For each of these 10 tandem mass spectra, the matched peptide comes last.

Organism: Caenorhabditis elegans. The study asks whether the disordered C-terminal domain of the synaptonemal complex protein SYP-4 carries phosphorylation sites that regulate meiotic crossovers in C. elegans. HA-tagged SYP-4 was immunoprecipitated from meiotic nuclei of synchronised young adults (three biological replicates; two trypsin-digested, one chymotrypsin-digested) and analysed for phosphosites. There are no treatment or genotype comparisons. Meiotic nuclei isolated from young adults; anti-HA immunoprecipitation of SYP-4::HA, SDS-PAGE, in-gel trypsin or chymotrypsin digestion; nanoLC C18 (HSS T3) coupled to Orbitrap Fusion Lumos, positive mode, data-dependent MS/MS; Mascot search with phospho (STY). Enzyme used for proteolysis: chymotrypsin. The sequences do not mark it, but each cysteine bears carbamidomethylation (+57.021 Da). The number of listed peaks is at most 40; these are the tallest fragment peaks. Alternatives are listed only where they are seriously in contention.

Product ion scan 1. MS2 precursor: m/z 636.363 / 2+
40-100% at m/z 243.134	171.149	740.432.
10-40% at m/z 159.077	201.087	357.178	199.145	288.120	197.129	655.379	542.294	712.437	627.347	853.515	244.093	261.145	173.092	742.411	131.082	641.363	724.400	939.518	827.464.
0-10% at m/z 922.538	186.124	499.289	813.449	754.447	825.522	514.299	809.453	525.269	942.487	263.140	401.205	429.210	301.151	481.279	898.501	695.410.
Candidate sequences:
1. VVGKDQLISAEL | very high
Molecular formula: C56H98N14O19
Intensity explained: 73%
Bond coverage: 6 of 11
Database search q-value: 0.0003
Species: Caenorhabditis elegans
Annotation:
| m/z | ion |
|---|---|
| 261.145 | y2 +EL |
| 199.145 | b2 +VV |
| 499.289 | b5 +GKD |
| 627.347 | b6 +Q |
| 740.432 | b7 +L |
| 853.515 | b8 +I |
| 243.134 | y2-H2O |
| 401.205 | y4-H2O |
| 481.279 | b5-H2O |
| 922.538 | b9-H2O |
| 171.149 | a2 |
| 712.437 | a7 |
| 825.522 | a8 |
| 131.082 | int. SA-CO |
| 159.077 | int. SA |
| 173.092 | int. AE-CO |
| 186.124 | int. GK |
| 201.087 | int. AE |
| 244.093 | int. DQ |
| 288.120 | int. SAE |
| 301.151 | int. GKD |
| 357.178 | int. DQL |
| 429.210 | int. GKDQ |

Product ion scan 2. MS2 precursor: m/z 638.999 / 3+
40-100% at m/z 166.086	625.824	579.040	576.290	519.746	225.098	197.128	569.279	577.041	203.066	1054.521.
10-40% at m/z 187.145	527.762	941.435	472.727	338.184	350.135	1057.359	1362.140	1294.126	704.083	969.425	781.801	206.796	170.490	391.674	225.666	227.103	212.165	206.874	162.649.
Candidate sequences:
1. SHLGKSESDLPVIAIDSF | high
Molecular formula: C85H135N21O29
Intensity explained: 49%
Bond coverage: 7 of 17
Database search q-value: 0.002
Species: Caenorhabditis elegans
Annotation:
| m/z | ion |
|---|---|
| 166.086 | y1 +F |
| 225.098 | b2 +SH |
| 338.184 | b3 +L |
| 941.435 | b9 |
| 1054.521 | b10 +L |
| 527.762 | b10(2+) |
| 576.290 | b11(2+) +P |
| 625.824 | b12(2+) +V |
| 350.135 | y3-H2O |
| 197.128 | int. PV |
| 203.066 | int. SD |

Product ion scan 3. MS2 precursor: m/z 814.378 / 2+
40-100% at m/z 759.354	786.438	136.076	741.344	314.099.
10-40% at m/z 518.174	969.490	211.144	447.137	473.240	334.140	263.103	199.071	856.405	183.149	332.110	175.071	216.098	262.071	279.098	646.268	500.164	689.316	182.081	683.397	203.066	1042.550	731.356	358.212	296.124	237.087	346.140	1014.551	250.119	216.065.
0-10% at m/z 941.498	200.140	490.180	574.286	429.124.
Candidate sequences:
1. DSEDAKLPIFDTNY | very high
Molecular formula: C72H106N16O27
Intensity explained: 72%
Bond coverage: 10 of 13
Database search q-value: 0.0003
Species: Caenorhabditis elegans
Annotation:
| m/z | ion |
|---|---|
| 182.081 | y1 +Y |
| 296.124 | y2 +N |
| 203.066 | b2 +DS |
| 332.110 | b3 +E |
| 447.137 | b4 +D |
| 518.174 | b5 +A |
| 646.268 | b6 +K |
| 759.354 | b7 +L |
| 856.405 | b8 +P |
| 969.490 | b9 +I |
| 279.098 | y2-NH3 |
| 314.099 | b3-H2O |
| 429.124 | b4-H2O |
| 500.164 | b5-H2O |
| 741.344 | b7-H2O |
| 175.071 | a2 |
| 490.180 | a5 |
| 731.356 | a7 |
| 941.498 | a9 |
| 183.149 | int. LP-CO |
| 200.140 | int. AK |
| 211.144 | int. LP |
| 216.098 | int. TN |
| 263.103 | int. FD |
| 358.212 | int. PIF |
| 473.240 | int. PIFD |
| 574.286 | int. PIFDT |
| 136.076 | immonium Y |

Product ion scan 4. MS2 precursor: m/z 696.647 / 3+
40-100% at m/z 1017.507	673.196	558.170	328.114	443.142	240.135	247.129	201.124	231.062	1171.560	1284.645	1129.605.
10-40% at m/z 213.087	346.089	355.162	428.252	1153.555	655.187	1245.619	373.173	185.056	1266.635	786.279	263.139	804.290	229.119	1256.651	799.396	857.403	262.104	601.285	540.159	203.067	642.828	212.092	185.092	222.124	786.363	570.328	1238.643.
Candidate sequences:
1. EKDLDNAAKADLPDDDDDL | high
Molecular formula: C85H134N22O39
Intensity explained: 61%
Bond coverage: 7 of 18
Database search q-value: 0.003
Species: Caenorhabditis elegans
Annotation:
| m/z | ion |
|---|---|
| 247.129 | y2 +DL |
| 804.290 | y7 |
| 373.173 | b3 +EKD |
| 601.285 | b5 +LD |
| 786.363 | b7 +NA |
| 857.403 | b8 +A |
| 1171.560 | b11 +KAD |
| 1284.645 | b12 +L |
| 642.828 | b12(2+) |
| 229.119 | y2-H2O |
| 786.279 | y7-H2O |
| 240.135 | b2-H2O |
| 355.162 | b3-H2O |
| 1153.555 | b11-H2O |
| 1266.635 | b12-H2O |
| 1256.651 | a12 |
| 328.114 | int. PDD |
| 346.089 | int. DDD |
| 428.252 | int. KADL |
| 443.142 | int. PDDD |
| 558.170 | int. PDDDD |
| 673.196 | int. PDDDDD |

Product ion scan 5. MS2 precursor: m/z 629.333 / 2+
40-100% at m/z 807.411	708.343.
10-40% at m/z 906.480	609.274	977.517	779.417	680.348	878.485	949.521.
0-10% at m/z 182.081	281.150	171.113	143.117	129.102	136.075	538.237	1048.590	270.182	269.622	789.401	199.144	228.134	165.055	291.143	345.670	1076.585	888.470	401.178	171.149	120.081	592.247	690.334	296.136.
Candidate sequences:
1. ERDHAVVVAVY | very high
Molecular formula: C56H88N16O17
Intensity explained: 96%
Bond coverage: 8 of 10
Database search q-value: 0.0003
Species: Caenorhabditis elegans
Annotation:
| m/z | ion |
|---|---|
| 182.081 | y1 +Y |
| 281.150 | y2 +V |
| 401.178 | b3 +ERD |
| 538.237 | b4 +H |
| 609.274 | b5 +A |
| 708.343 | b6 +V |
| 807.411 | b7 +V |
| 906.480 | b8 +V |
| 977.517 | b9 +A |
| 1076.585 | b10 +V |
| 592.247 | b5-NH3 |
| 296.136 | b5-H2O(2+) |
| 690.334 | b6-H2O |
| 345.670 | b6-H2O(2+) |
| 789.401 | b7-H2O |
| 888.470 | b8-H2O |
| 680.348 | a6 |
| 779.417 | a7 |
| 878.485 | a8 |
| 949.521 | a9 |
| 1048.590 | a10 |
| 143.117 | int. AV-CO |
| 171.113 | int. AV |
| 171.149 | int. VV-CO |
| 199.144 | int. VV |
| 270.182 | int. AVV |
| 136.075 | immonium Y |

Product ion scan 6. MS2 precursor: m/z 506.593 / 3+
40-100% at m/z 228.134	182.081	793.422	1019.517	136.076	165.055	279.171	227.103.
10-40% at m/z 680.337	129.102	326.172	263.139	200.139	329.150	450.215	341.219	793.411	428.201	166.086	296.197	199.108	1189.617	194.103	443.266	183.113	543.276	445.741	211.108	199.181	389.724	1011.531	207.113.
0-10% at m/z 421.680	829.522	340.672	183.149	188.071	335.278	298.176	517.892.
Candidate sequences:
1. KGELDHLPEVAFY | very high
Molecular formula: C71H104N16O21
Intensity explained: 50%
Bond coverage: 7 of 12
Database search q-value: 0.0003
Species: Caenorhabditis elegans
Annotation:
| m/z | ion |
|---|---|
| 182.081 | y1 +Y |
| 329.150 | y2 +F |
| 543.276 | b5 |
| 680.337 | b6 +H |
| 340.672 | b6(2+) |
| 793.422 | b7 +L |
| 445.741 | b8(2+) +P |
| 1019.517 | b9 +E |
| 1189.617 | b11 +VA |
| 263.139 | b5-H2O(2+) |
| 199.108 | int. PE-CO |
| 227.103 | int. PE |
| 326.172 | int. PEV |
| 136.076 | immonium Y |

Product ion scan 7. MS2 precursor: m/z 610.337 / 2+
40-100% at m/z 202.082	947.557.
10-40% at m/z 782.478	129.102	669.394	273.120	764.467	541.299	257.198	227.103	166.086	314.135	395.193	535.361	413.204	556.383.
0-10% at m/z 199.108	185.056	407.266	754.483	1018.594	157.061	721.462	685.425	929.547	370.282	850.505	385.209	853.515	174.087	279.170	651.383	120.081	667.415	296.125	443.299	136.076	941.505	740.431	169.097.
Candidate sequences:
1. SNAPESVKKIF | very high
Molecular formula: C55H90N14O17
Intensity explained: 71%
Bond coverage: 8 of 10
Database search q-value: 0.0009
Species: Caenorhabditis elegans
Annotation:
| m/z | ion |
|---|---|
| 166.086 | y1 +F |
| 279.170 | y2 +I |
| 407.266 | y3 +K |
| 535.361 | y4 +K |
| 721.462 | y6 +SV |
| 850.505 | y7 +E |
| 947.557 | y8 +P |
| 1018.594 | y9 +A |
| 202.082 | b2 +SN |
| 273.120 | b3 +A |
| 941.505 | b9 |
| 929.547 | y8-H2O |
| 185.056 | b2-NH3 |
| 174.087 | a2 |
| 169.097 | int. AP |
| 199.108 | int. PE-CO |
| 227.103 | int. PE |
| 257.198 | int. KK |
| 296.125 | int. PES-H2O |
| 314.135 | int. PES |
| 370.282 | int. KKI |
| 413.204 | int. PESV |
| 443.299 | int. SVKK |
| 541.299 | int. PESVK |
| 669.394 | int. PESVKK |
| 120.081 | immonium F |

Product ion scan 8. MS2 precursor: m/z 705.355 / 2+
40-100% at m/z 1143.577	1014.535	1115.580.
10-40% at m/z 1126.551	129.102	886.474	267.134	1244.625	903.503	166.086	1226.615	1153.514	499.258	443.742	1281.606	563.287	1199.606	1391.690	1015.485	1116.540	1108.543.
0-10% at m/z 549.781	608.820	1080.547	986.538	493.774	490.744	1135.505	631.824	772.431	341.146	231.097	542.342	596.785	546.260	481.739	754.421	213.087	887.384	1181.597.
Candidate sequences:
1. KKERETNQETF | very high
Molecular formula: C59H96N18O22
Intensity explained: 72%
Bond coverage: 8 of 10
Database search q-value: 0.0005
Species: Caenorhabditis elegans
Annotation:
| m/z | ion |
|---|---|
| 166.086 | y1 +F |
| 267.134 | y2 +T |
| 1153.514 | y9 |
| 1281.606 | y10 +K |
| 542.342 | b4 |
| 772.431 | b6 +ET |
| 886.474 | b7 +N |
| 443.742 | b7(2+) |
| 1014.535 | b8 +Q |
| 1143.577 | b9 +E |
| 1244.625 | b10 +T |
| 1135.505 | y9-H2O |
| 754.421 | b6-H2O |
| 499.258 | b8-NH3(2+) |
| 1126.551 | b9-NH3 |
| 563.287 | b9-H2O(2+) |
| 1226.615 | b10-H2O |
| 986.538 | a8 |
| 1115.580 | a9 |
| 213.087 | int. ET-H2O |
| 231.097 | int. ET |

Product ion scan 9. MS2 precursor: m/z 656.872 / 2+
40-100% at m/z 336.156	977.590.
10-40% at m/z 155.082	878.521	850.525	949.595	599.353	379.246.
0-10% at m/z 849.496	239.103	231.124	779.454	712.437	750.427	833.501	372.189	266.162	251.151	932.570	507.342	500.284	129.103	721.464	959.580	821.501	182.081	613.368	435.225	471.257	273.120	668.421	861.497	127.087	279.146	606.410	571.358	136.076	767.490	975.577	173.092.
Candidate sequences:
1. KHLKSGQVVPGY | very high
Molecular formula: C60H97N17O16
Intensity explained: 76%
Bond coverage: 8 of 11
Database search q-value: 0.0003
Species: Caenorhabditis elegans
Annotation:
| m/z | ion |
|---|---|
| 182.081 | y1 +Y |
| 239.103 | y2 +G |
| 336.156 | y3 +P |
| 435.225 | y4 +V |
| 266.162 | b2 +KH |
| 379.246 | b3 +L |
| 507.342 | b4 +K |
| 779.454 | b7 +SGQ |
| 878.521 | b8 +V |
| 977.590 | b9 +V |
| 861.497 | b8-NH3 |
| 959.580 | b9-H2O |
| 850.525 | a8 |
| 949.595 | a9 |
| 127.087 | int. PG-CO |
| 155.082 | int. PG |
| 251.151 | int. HL |
| 273.120 | int. SGQ |
| 372.189 | int. SGQV |
| 136.076 | immonium Y |

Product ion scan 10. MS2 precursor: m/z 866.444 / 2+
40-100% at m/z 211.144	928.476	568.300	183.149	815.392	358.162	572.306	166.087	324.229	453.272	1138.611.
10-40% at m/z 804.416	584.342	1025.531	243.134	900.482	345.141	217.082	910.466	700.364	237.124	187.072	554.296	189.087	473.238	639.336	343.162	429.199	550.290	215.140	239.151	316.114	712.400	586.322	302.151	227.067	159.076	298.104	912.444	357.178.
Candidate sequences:
1. SEQKVQDIPLLEDAF | very high
Molecular formula: C77H122N18O27
Intensity explained: 90%
Bond coverage: 11 of 14
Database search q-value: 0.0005
Species: Caenorhabditis elegans
Annotation:
| m/z | ion |
|---|---|
| 166.087 | y1 +F |
| 237.124 | y2 +A |
| 804.416 | y7 |
| 217.082 | b2 +SE |
| 345.141 | b3 +Q |
| 473.238 | b4 +K |
| 572.306 | b5 +V |
| 700.364 | b6 +Q |
| 815.392 | b7 +D |
| 928.476 | b8 +I |
| 1025.531 | b9 +P |
| 1138.611 | b10 +L |
| 554.296 | b5-H2O |
| 910.466 | b8-H2O |
| 189.087 | a2 |
| 900.482 | a8 |
| 159.076 | int. DA-CO |
| 183.149 | int. IP-CO |
| 187.072 | int. DA |
| 211.144 | int. IP |
| 215.140 | int. LE-CO |
| 243.134 | int. LE |
| 298.104 | int. EDA-H2O |
| 316.114 | int. EDA |
| 324.229 | int. IPL |
| 343.162 | int. VQD |
| 357.178 | int. QDI |
| 358.162 | int. LED |
| 429.199 | int. LEDA |
| 453.272 | int. PLLE |
| 568.300 | int. PLLED |
| 639.336 | int. PLLEDA |